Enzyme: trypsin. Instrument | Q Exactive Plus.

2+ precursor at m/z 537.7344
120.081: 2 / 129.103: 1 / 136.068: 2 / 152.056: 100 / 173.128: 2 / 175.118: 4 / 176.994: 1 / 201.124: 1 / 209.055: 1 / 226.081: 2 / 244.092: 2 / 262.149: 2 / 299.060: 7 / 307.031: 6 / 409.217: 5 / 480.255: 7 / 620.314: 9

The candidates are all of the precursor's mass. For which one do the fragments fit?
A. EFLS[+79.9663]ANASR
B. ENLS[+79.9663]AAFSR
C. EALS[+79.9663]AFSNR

ENLS[+79.9663]AAFSR, listed as B. Series b and y, matched ions: 2 for A, 5 for B and 1 for C.

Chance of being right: 99%
Annotation: 120.08: immonium F | 175.12: y1 | 226.08: b2-H2O | 244.09: b2 | 262.15: y2 | 409.22: y3 | 480.26: y4 | 620.31: y6-H3PO4